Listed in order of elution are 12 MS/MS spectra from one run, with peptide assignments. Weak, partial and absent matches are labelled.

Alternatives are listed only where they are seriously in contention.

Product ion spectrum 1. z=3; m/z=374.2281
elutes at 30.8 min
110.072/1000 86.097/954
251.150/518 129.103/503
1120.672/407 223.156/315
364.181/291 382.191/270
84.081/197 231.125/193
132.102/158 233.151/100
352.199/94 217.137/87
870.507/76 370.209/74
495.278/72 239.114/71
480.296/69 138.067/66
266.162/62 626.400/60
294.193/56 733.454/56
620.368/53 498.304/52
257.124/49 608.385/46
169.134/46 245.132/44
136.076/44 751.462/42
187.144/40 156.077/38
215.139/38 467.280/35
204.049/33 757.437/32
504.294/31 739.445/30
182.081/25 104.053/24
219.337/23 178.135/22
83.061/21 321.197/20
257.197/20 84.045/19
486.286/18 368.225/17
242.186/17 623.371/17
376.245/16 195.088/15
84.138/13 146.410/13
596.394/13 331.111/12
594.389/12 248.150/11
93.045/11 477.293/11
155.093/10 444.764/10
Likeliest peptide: HLMIKKHTL - very high
Mass error: +3.4 ppm
Backbone bonds with an ion: 7 of 8
Protein: Synphilin-1 (SNCAIP, Q9Y6H5)
Measured neutral mass: 1119.662 Da
Fragment ions:
110.072/1000(immonium H) 86.097/954(immonium L/I)
251.150/518(b(2)) 129.103/503(?)
1120.672/407(precursor) 223.156/315(a(2))
364.181/291(b(3)-H2O) 382.191/270(b(3))
84.081/197(immonium K-NH3) 231.125/193(?)
132.102/158(y(1)) 233.151/100(y(2))
352.199/94(y(3)-H2O) 217.137/87(LM-CO internal)
870.507/76(?) 370.209/74(y(3))
495.278/72(b(4)) 239.114/71(HT internal)
480.296/69(y(4)-H2O) 138.067/66(?)
266.162/62(KH internal) 626.400/60(y(5))
294.193/56(?) 733.454/56(b(6)-H2O)
620.368/53(?) 498.304/52(y(4))
257.124/49(?) 608.385/46(y(5)-H2O)
169.134/46(?) 245.132/44(LM internal)
136.076/44(?) 751.462/42(b(6))
187.144/40(?) 156.077/38(?)
215.139/38(y(2)-H2O) 467.280/35(a(4))
204.049/33(?) 757.437/32(?)
504.294/31(?) 739.445/30(?)
182.081/25(?) 104.053/24(immonium M)
219.337/23(?) 178.135/22(?)
83.061/21(?) 321.197/20(?)
257.197/20(KK internal) 84.045/19(?)
486.286/18(b(8)-H2O^2+) 368.225/17(precursor-H2O^3+)
242.186/17(IK internal) 623.371/17(b(5))
376.245/16(?) 195.088/15(?)
84.138/13(?) 146.410/13(?)
596.394/13(?) 331.111/12(?)
594.389/12(?) 248.150/11(?)
93.045/11(?) 477.293/11(?)
155.093/10(?) 444.764/10(b(7)^2+)

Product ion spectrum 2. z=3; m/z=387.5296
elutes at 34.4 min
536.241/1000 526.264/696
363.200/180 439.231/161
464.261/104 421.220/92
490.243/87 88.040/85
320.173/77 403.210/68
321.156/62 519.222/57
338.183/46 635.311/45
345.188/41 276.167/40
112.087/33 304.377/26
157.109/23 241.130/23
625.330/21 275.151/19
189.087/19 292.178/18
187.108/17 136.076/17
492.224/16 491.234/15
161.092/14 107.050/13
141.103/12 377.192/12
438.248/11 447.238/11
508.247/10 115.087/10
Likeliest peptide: RYTDVSTRY - very high
Mass error: +4.1 ppm
Backbone bonds with an ion: 7 of 8
Protein: Thioredoxin-related transmembrane protein 2 (TMX2, Q9Y320)
Measured neutral mass: 1159.567 Da
Fragment ions:
536.241/1000(b(4)) 526.264/696(y(4))
363.200/180(?) 439.231/161(y(3))
464.261/104(?) 421.220/92(b(3))
490.243/87(b(8)^2+) 88.040/85(immonium D)
320.173/77(b(2)) 403.210/68(b(3)-H2O)
321.156/62(y(2)-NH3) 519.222/57(b(4)-NH3)
338.183/46(y(2)) 635.311/45(b(5))
345.188/41(STR internal) 276.167/40(?)
112.087/33(immonium R-NH3) 304.377/26(?)
157.109/23(?) 241.130/23(?)
625.330/21(y(5)) 275.151/19(?)
189.087/19(ST internal) 292.178/18(a(2))
187.108/17(VS internal) 136.076/17(immonium Y)
492.224/16(?) 491.234/15(?)
161.092/14(ST-CO internal) 107.050/13(?)
141.103/12(?) 377.192/12(?)
438.248/11(?) 447.238/11(?)
508.247/10(y(4)-H2O) 115.087/10(?)

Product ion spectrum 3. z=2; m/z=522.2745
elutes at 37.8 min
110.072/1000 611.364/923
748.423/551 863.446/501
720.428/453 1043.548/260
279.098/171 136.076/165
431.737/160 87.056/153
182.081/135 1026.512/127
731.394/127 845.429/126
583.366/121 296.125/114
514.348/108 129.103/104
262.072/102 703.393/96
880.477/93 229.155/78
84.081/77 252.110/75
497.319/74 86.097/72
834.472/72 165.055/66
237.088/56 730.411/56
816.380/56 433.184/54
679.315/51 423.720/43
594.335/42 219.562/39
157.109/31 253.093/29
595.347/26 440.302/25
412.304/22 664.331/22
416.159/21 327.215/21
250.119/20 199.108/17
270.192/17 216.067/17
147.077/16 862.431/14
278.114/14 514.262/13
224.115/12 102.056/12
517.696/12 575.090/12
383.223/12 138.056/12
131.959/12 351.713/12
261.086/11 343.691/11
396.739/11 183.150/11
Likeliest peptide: RLGLGNHNY - very high
Mass error: +3.5 ppm
Backbone bonds with an ion: 7 of 8
Protein: Tissue-type plasminogen activator (PLAT, P00750)
Measured neutral mass: 1042.534 Da
Fragment ions:
110.072/1000(immonium H) 611.364/923(b(6))
748.423/551(b(7)) 863.446/501(?)
720.428/453(a(7)) 1043.548/260(precursor)
279.098/171(y(2)-NH3) 136.076/165(immonium Y)
431.737/160(b(8)^2+) 87.056/153(immonium N)
182.081/135(y(1)) 1026.512/127(?)
731.394/127(b(7)-NH3) 845.429/126(?)
583.366/121(a(6)) 296.125/114(y(2))
514.348/108(?) 129.103/104(?)
262.072/102(?) 703.393/96(?)
880.477/93(?) 229.155/78(?)
84.081/77(?) 252.110/75(NH internal)
497.319/74(b(5)) 86.097/72(immonium L/I)
834.472/72(?) 165.055/66(?)
237.088/56(?) 730.411/56(b(7)-H2O)
816.380/56(?) 433.184/54(y(3))
679.315/51(?) 423.720/43(?)
594.335/42(b(6)-NH3) 219.562/39(?)
157.109/31(?) 253.093/29(?)
595.347/26(?) 440.302/25(b(4))
412.304/22(a(4)) 664.331/22(?)
416.159/21(y(3)-NH3) 327.215/21(b(3))
250.119/20(?) 199.108/17(?)
270.192/17(b(2)) 216.067/17(?)
147.077/16(?) 862.431/14(?)
278.114/14(y(2)-H2O) 514.262/13(?)
224.115/12(NH-CO internal) 102.056/12(?)
517.696/12(?) 575.090/12(?)
383.223/12(?) 138.056/12(?)
131.959/12(?) 351.713/12(?)
261.086/11(?) 343.691/11(?)
396.739/11(?) 183.150/11(?)

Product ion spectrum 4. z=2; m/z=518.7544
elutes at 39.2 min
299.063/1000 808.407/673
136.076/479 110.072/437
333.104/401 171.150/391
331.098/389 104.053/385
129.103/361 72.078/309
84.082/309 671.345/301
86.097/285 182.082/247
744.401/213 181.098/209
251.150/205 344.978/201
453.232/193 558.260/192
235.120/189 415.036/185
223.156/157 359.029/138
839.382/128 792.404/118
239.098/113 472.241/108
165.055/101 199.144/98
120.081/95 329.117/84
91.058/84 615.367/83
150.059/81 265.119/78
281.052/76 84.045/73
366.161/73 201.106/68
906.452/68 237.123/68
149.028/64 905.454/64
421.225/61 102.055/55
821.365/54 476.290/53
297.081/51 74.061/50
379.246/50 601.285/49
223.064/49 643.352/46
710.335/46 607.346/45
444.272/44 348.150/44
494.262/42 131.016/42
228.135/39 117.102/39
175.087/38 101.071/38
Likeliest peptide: MPHIKTYM[Oxidation] - very high
Mass error: +5.9 ppm
Backbone bonds with an ion: 6 of 7
Protein: Tyrosyl-DNA phosphodiesterase 1 (TDP1, Q9NUW8)
Measured neutral mass: 1035.494 Da
Fragment ions:
299.063/1000(?) 808.407/673(y(6))
136.076/479(immonium Y) 110.072/437(immonium H)
333.104/401(?) 171.150/391(?)
331.098/389(?) 104.053/385(immonium M)
129.103/361(?) 72.078/309(?)
84.082/309(immonium K-NH3) 671.345/301(y(5))
86.097/285(immonium L/I) 182.082/247(?)
744.401/213(y(6)-CH4SO) 181.098/209(?)
251.150/205(?) 344.978/201(?)
453.232/193(y(7)^2+) 558.260/192(y(4))
235.120/189(?) 415.036/185(?)
223.156/157(?) 359.029/138(?)
839.382/128(?) 792.404/118(?)
239.098/113(?) 472.241/108(?)
165.055/101(?) 199.144/98(?)
120.081/95(?) 329.117/84(y(2))
91.058/84(?) 615.367/83(?)
150.059/81(?) 265.119/78(y(2)-CH4SO)
281.052/76(?) 84.045/73(?)
366.161/73(b(3)) 201.106/68(a(2))
906.452/68(y(7) iso1) 237.123/68(?)
149.028/64(?) 905.454/64(y(7))
421.225/61(?) 102.055/55(y(1)-CH4SO)
821.365/54(?) 476.290/53(?)
297.081/51(?) 74.061/50(immonium T)
379.246/50(HIK internal) 601.285/49(?)
223.064/49(?) 643.352/46(?)
710.335/46(?) 607.346/45(b(5))
444.272/44(?) 348.150/44(b(3)-H2O)
494.262/42(y(4)-CH4SO) 131.016/42(?)
228.135/39(?) 117.102/39(?)
175.087/38(?) 101.071/38(?)

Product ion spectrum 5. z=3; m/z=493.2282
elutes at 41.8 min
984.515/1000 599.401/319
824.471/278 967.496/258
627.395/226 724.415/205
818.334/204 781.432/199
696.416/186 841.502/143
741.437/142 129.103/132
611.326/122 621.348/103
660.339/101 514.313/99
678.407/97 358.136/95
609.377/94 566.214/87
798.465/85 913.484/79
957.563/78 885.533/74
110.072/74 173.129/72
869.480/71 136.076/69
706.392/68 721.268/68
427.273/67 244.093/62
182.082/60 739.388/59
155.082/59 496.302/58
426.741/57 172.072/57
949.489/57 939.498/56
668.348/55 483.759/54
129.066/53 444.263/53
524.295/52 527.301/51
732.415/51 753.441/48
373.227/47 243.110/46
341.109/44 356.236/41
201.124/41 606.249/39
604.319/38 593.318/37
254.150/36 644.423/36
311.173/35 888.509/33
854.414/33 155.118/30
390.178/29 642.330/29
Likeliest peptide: KMIATDPDDTHAY - high
Mass error: +4.9 ppm
Backbone bonds with an ion: 6 of 12
Protein: Collagen alpha-1(XII) chain (COL12A1, Q99715)
Measured neutral mass: 1476.663 Da
Fragment ions:
984.515/1000(?) 599.401/319(?)
824.471/278(?) 967.496/258(?)
627.395/226(?) 724.415/205(?)
818.334/204(y(7)) 781.432/199(?)
696.416/186(?) 841.502/143(?)
741.437/142(?) 129.103/132(?)
611.326/122(?) 621.348/103(?)
660.339/101(b(6)) 514.313/99(?)
678.407/97(?) 358.136/95(?)
609.377/94(?) 566.214/87(?)
798.465/85(?) 913.484/79(?)
957.563/78(?) 885.533/74(?)
110.072/74(immonium H) 173.129/72(?)
869.480/71(?) 136.076/69(immonium Y)
706.392/68(?) 721.268/68(?)
427.273/67(?) 244.093/62(?)
182.082/60(y(1)) 739.388/59(b(7)-H2O)
155.082/59(?) 496.302/58(?)
426.741/57(?) 172.072/57(?)
949.489/57(?) 939.498/56(?)
668.348/55(?) 483.759/54(?)
129.066/53(?) 444.263/53(b(4))
524.295/52(?) 527.301/51(b(5)-H2O)
732.415/51(?) 753.441/48(?)
373.227/47(b(3)) 243.110/46(?)
341.109/44(?) 356.236/41(?)
201.124/41(?) 606.249/39(y(5))
604.319/38(?) 593.318/37(?)
254.150/36(?) 644.423/36(?)
311.173/35(?) 888.509/33(?)
854.414/33(b(8)-H2O) 155.118/30(?)
390.178/29(y(3)) 642.330/29(b(6)-H2O)

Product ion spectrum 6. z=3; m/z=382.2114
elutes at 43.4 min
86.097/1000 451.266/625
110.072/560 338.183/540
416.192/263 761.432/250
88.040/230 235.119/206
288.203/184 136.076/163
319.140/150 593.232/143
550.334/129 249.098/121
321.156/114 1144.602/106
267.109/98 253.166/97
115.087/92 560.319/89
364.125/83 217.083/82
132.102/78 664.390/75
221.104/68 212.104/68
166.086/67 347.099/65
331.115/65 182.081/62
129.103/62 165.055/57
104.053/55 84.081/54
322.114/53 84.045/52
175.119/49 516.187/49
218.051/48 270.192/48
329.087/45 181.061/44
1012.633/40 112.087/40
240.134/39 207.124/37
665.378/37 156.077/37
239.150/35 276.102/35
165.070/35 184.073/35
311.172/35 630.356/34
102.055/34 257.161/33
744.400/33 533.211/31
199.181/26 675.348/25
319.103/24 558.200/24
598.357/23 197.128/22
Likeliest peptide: VM[Oxidation]QKIIPHY - moderate
Measured neutral mass: 1143.612 Da
Fragment ions:
86.097/1000(immonium L/I) 451.266/625(?)
110.072/560(immonium H) 338.183/540(?)
416.192/263(y(3)) 761.432/250(?)
88.040/230(?) 235.119/206(?)
288.203/184(?) 136.076/163(immonium Y)
319.140/150(y(2)) 593.232/143(?)
550.334/129(?) 249.098/121(?)
321.156/114(?) 1144.602/106(?)
267.109/98(?) 253.166/97(?)
115.087/92(?) 560.319/89(?)
364.125/83(?) 217.083/82(?)
132.102/78(?) 664.390/75(?)
221.104/68(?) 212.104/68(?)
166.086/67(?) 347.099/65(?)
331.115/65(?) 182.081/62(y(1))
129.103/62(?) 165.055/57(?)
104.053/55(immonium M) 84.081/54(immonium K-NH3)
322.114/53(?) 84.045/52(immonium Q-NH3)
175.119/49(?) 516.187/49(?)
218.051/48(?) 270.192/48(?)
329.087/45(?) 181.061/44(?)
1012.633/40(?) 112.087/40(?)
240.134/39(?) 207.124/37(?)
665.378/37(?) 156.077/37(?)
239.150/35(?) 276.102/35(?)
165.070/35(?) 184.073/35(?)
311.172/35(b(3)-CH4SO) 630.356/34(?)
102.055/34(?) 257.161/33(?)
744.400/33(?) 533.211/31(?)
199.181/26(?) 675.348/25(?)
319.103/24(?) 558.200/24(?)
598.357/23(?) 197.128/22(?)

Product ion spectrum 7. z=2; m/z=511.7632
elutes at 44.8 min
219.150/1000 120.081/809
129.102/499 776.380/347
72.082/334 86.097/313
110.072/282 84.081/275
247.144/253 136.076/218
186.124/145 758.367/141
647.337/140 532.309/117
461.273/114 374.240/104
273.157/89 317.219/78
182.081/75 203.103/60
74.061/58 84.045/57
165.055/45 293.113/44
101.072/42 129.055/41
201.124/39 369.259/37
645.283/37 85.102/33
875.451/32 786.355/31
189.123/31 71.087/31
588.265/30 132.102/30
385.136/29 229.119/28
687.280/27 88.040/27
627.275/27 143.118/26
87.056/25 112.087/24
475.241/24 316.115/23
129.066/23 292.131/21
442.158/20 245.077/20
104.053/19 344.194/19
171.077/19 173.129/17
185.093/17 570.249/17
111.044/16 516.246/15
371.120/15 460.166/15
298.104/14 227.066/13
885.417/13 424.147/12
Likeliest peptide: FVEDASGKGL - very high
Mass error: +3.7 ppm
Backbone bonds with an ion: 9 of 9
Protein: Tapasin (TAPBP, O15533)
Measured neutral mass: 1021.512 Da
Fragment ions:
219.150/1000(a(2)) 120.081/809(immonium F)
129.102/499(?) 776.380/347(y(8))
72.082/334(immonium V) 86.097/313(immonium L/I)
110.072/282(?) 84.081/275(immonium K-NH3)
247.144/253(b(2)) 136.076/218(?)
186.124/145(GK internal) 758.367/141(y(8)-H2O)
647.337/140(y(7)) 532.309/117(y(6))
461.273/114(y(5)) 374.240/104(y(4))
273.157/89(SGK internal) 317.219/78(y(3))
182.081/75(?) 203.103/60(?)
74.061/58(?) 84.045/57(immonium E-H2O)
165.055/45(?) 293.113/44(?)
101.072/42(?) 129.055/41(?)
201.124/39(VE-CO internal) 369.259/37(?)
645.283/37(?) 85.102/33(?)
875.451/32(y(9)) 786.355/31(?)
189.123/31(y(2)) 71.087/31(?)
588.265/30(?) 132.102/30(y(1))
385.136/29(?) 229.119/28(VE internal)
687.280/27(?) 88.040/27(immonium D)
627.275/27(?) 143.118/26(?)
87.056/25(?) 112.087/24(?)
475.241/24(?) 316.115/23(EDA internal)
129.066/23(?) 292.131/21(?)
442.158/20(?) 245.077/20(ED internal)
104.053/19(?) 344.194/19(ASGK internal)
171.077/19(?) 173.129/17(?)
185.093/17(?) 570.249/17(?)
111.044/16(?) 516.246/15(?)
371.120/15(?) 460.166/15(?)
298.104/14(EDA-H2O internal) 227.066/13(ED-H2O internal)
885.417/13(?) 424.147/12(?)

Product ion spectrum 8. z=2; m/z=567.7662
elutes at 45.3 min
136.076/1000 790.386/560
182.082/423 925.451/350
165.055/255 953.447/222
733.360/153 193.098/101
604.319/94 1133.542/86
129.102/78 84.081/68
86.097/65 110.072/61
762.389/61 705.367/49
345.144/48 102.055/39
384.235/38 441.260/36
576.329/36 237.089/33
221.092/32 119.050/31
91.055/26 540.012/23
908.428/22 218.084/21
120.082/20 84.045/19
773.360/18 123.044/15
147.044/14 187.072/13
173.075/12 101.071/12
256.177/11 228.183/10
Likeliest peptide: RVQGYEGYY - very high
Mass error: +3.2 ppm
Backbone bonds with an ion: 7 of 8
Protein: Teneurin-2 (TENM2, Q9NT68)
Measured neutral mass: 1133.518 Da
Fragment ions:
136.076/1000(immonium Y) 790.386/560(b(7))
182.082/423(y(1)) 925.451/350(a(8))
165.055/255(?) 953.447/222(b(8))
733.360/153(b(6)) 193.098/101(GY-CO internal)
604.319/94(b(5)) 1133.542/86(?)
129.102/78(?) 84.081/68(?)
86.097/65(?) 110.072/61(?)
762.389/61(a(7)) 705.367/49(a(6))
345.144/48(y(2)) 102.055/39(immonium E)
384.235/38(b(3)) 441.260/36(b(4))
576.329/36(a(5)) 237.089/33(?)
221.092/32(GY internal) 119.050/31(?)
91.055/26(?) 540.012/23(?)
908.428/22(?) 218.084/21(?)
120.082/20(?) 84.045/19(immonium E-H2O)
773.360/18(b(7)-NH3) 123.044/15(?)
147.044/14(?) 187.072/13(EG internal)
173.075/12(?) 101.071/12(immonium Q)
256.177/11(b(2)) 228.183/10(a(2))

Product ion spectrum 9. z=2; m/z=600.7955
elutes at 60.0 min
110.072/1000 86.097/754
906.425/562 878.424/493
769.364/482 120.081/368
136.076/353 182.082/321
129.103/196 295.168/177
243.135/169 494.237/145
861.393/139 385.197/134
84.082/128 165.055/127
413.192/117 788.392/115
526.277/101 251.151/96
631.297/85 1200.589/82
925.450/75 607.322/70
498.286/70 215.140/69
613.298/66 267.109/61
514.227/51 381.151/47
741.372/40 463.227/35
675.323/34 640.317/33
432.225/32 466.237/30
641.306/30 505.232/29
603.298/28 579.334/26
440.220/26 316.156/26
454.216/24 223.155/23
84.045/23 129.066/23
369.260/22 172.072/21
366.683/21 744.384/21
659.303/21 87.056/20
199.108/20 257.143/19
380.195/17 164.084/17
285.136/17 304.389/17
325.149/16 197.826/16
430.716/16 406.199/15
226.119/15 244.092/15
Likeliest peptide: AGFHLNEHLY - very high
Mass error: +3.4 ppm
Backbone bonds with an ion: 8 of 9
Protein: Calpain small subunit 1 (CAPNS1, P04632)
Measured neutral mass: 1199.576 Da
Fragment ions:
110.072/1000(immonium H) 86.097/754(immonium L/I)
906.425/562(b(8)) 878.424/493(a(8))
769.364/482(b(7)) 120.081/368(immonium F)
136.076/353(immonium Y) 182.082/321(y(1))
129.103/196(?) 295.168/177(y(2))
243.135/169(?) 494.237/145(HLNE internal)
861.393/139(?) 385.197/134(a(4))
84.082/128(?) 165.055/127(?)
413.192/117(b(4)) 788.392/115(y(6))
526.277/101(b(5)) 251.151/96(HL internal)
631.297/85(?) 1200.589/82(?)
925.450/75(y(7)) 607.322/70(?)
498.286/70(a(5)) 215.140/69(?)
613.298/66(?) 267.109/61(EH internal)
514.227/51(?) 381.151/47(NEH internal)
741.372/40(a(7)) 463.227/35(y(7)^2+)
675.323/34(y(5)) 640.317/33(b(6))
432.225/32(y(3)) 466.237/30(?)
641.306/30(?) 505.232/29(?)
603.298/28(?) 579.334/26(?)
440.220/26(?) 316.156/26(?)
454.216/24(y(7)-H2O^2+) 223.155/23(HL-CO internal)
84.045/23(immonium E-H2O) 129.066/23(b(2))
369.260/22(?) 172.072/21(?)
366.683/21(?) 744.384/21(?)
659.303/21(?) 87.056/20(immonium N)
199.108/20(?) 257.143/19(?)
380.195/17(EHL internal) 164.084/17(?)
285.136/17(FH internal) 304.389/17(?)
325.149/16(?) 197.826/16(?)
430.716/16(?) 406.199/15(?)
226.119/15(?) 244.092/15(NE internal)

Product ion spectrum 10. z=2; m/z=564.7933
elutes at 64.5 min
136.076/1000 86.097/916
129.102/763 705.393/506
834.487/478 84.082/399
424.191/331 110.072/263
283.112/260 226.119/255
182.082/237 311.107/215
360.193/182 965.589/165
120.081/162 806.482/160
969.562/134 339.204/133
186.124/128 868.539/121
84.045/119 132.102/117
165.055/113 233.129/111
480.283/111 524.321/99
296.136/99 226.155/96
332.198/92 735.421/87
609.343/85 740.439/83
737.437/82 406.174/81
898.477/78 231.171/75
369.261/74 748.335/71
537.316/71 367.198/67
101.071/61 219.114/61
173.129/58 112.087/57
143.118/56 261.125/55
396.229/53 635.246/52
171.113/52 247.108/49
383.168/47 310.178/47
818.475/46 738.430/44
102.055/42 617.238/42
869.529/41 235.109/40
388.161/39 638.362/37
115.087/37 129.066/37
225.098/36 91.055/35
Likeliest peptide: M[Oxidation]YIPQLGKY - very high
Mass error: +3.1 ppm
Backbone bonds with an ion: 6 of 8
Protein: Probable E3 ubiquitin-protein ligase HECTD4 (HECTD4, Q9Y4D8)
Measured neutral mass: 1127.572 Da
Fragment ions:
136.076/1000(immonium Y) 86.097/916(immonium L/I)
129.102/763(?) 705.393/506(y(6))
834.487/478(?) 84.082/399(immonium K-NH3)
424.191/331(b(3)) 110.072/263(?)
283.112/260(a(2)) 226.119/255(?)
182.082/237(y(1)) 311.107/215(b(2))
360.193/182(b(3)-CH4SO) 965.589/165(?)
120.081/162(?) 806.482/160(?)
969.562/134(?) 339.204/133(IPQ internal)
186.124/128(?) 868.539/121(?)
84.045/119(immonium Q-NH3) 132.102/117(?)
165.055/113(?) 233.129/111(?)
480.283/111(y(4)) 524.321/99(PQLGK internal)
296.136/99(?) 226.155/96(?)
332.198/92(?) 735.421/87(?)
609.343/85(?) 740.439/83(?)
737.437/82(?) 406.174/81(?)
898.477/78(?) 231.171/75(?)
369.261/74(?) 748.335/71(?)
537.316/71(?) 367.198/67(y(3))
101.071/61(immonium Q) 219.114/61(?)
173.129/58(?) 112.087/57(?)
143.118/56(?) 261.125/55(?)
396.229/53(?) 635.246/52(?)
171.113/52(?) 247.108/49(b(2)-CH4SO)
383.168/47(?) 310.178/47(y(2))
818.475/46(y(7)) 738.430/44(?)
102.055/42(?) 617.238/42(?)
869.529/41(?) 235.109/40(?)
388.161/39(?) 638.362/37(?)
115.087/37(?) 129.066/37(?)
225.098/36(?) 91.055/35(?)

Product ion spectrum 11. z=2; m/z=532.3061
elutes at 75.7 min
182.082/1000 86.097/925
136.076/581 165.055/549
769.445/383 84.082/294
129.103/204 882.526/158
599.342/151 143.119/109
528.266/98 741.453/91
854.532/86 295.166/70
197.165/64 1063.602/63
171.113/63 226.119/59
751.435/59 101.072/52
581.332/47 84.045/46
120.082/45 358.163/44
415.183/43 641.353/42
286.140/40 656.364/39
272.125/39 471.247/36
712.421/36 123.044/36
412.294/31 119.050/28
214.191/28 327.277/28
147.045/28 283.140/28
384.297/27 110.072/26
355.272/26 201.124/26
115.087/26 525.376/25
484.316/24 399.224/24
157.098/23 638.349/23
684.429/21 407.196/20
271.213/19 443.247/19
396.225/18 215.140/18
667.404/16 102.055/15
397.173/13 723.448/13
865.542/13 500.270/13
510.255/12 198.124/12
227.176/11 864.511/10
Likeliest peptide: KILEDIGLY - very high
Mass error: +1.4 ppm
Backbone bonds with an ion: 6 of 8
Protein: Protein TALPID3 (KIAA0586, Q9BVV6)
Measured neutral mass: 1062.598 Da
Fragment ions:
182.082/1000(y(1)) 86.097/925(immonium L/I)
136.076/581(immonium Y) 165.055/549(?)
769.445/383(b(7)) 84.082/294(immonium K-NH3)
129.103/204(?) 882.526/158(b(8))
599.342/151(b(5)) 143.119/109(IG-CO internal)
528.266/98(?) 741.453/91(a(7))
854.532/86(a(8)) 295.166/70(y(2))
197.165/64(?) 1063.602/63(precursor)
171.113/63(IG internal) 226.119/59(?)
751.435/59(b(7)-H2O) 101.072/52(?)
581.332/47(b(5)-H2O) 84.045/46(immonium E-H2O)
120.082/45(?) 358.163/44(LED internal)
415.183/43(EDIG internal) 641.353/42(?)
286.140/40(DIG internal) 656.364/39(?)
272.125/39(?) 471.247/36(ILED internal)
712.421/36(b(6)) 123.044/36(?)
412.294/31(?) 119.050/28(?)
214.191/28(a(2)) 327.277/28(a(3))
147.045/28(?) 283.140/28(?)
384.297/27(?) 110.072/26(?)
355.272/26(b(3)) 201.124/26(?)
115.087/26(?) 525.376/25(?)
484.316/24(b(4)) 399.224/24(DIGL internal)
157.098/23(?) 638.349/23(?)
684.429/21(a(6)) 407.196/20(?)
271.213/19(?) 443.247/19(?)
396.225/18(?) 215.140/18(?)
667.404/16(?) 102.055/15(immonium E)
397.173/13(?) 723.448/13(?)
865.542/13(?) 500.270/13(?)
510.255/12(?) 198.124/12(?)
227.176/11(IL internal) 864.511/10(b(8)-H2O)

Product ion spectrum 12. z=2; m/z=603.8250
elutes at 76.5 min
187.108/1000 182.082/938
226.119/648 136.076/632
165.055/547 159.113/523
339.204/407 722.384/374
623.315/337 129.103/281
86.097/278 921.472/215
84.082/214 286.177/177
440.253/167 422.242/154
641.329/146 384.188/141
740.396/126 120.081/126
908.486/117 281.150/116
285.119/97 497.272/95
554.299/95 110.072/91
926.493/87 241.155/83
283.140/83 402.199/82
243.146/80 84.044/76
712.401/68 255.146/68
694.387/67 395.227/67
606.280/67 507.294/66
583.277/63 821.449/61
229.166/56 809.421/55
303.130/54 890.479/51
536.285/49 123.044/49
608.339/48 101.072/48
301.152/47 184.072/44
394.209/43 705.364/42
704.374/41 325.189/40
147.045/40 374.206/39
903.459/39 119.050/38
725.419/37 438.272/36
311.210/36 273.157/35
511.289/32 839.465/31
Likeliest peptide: SVVPQLTGGSVY - very high
Mass error: +5.2 ppm
Backbone bonds with an ion: 8 of 11
Protein: Protein transport protein Sec24C (SEC24C, P53992)
Measured neutral mass: 1205.635 Da
Fragment ions:
187.108/1000(b(2)) 182.082/938(y(1))
226.119/648(PQ internal) 136.076/632(immonium Y)
165.055/547(?) 159.113/523(a(2))
339.204/407(PQL internal) 722.384/374(?)
623.315/337(?) 129.103/281(?)
86.097/278(immonium L/I) 921.472/215(y(9))
84.082/214(?) 286.177/177(b(3))
440.253/167(PQLT internal) 422.242/154(?)
641.329/146(?) 384.188/141(?)
740.396/126(?) 120.081/126(?)
908.486/117(b(10)-H2O) 281.150/116(y(2))
285.119/97(?) 497.272/95(PQLTG internal)
554.299/95(PQLTGG internal) 110.072/91(?)
926.493/87(b(10)) 241.155/83(?)
283.140/83(?) 402.199/82(?)
243.146/80(?) 84.044/76(immonium Q-NH3)
712.401/68(?) 255.146/68(?)
694.387/67(?) 395.227/67(?)
606.280/67(?) 507.294/66(?)
583.277/63(y(6)) 821.449/61(b(9)-H2O)
229.166/56(?) 809.421/55(?)
303.130/54(TGGS internal) 890.479/51(?)
536.285/49(?) 123.044/49(?)
608.339/48(?) 101.072/48(immonium Q)
301.152/47(GGSV internal) 184.072/44(?)
394.209/43(?) 705.364/42(?)
704.374/41(?) 325.189/40(VPQ internal)
147.045/40(?) 374.206/39(?)
903.459/39(y(9)-H2O) 119.050/38(?)
725.419/37(b(7)) 438.272/36(VPQL internal)
311.210/36(?) 273.157/35(?)
511.289/32(b(5)) 839.465/31(b(9))

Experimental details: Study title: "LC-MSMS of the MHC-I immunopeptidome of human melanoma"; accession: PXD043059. Taxonomy: Homo sapiens. Recorded for this sample: extract: MHC class I immunoprecipitated peptides. The workflow contained no protease digestion step. Spectra from orbitrap.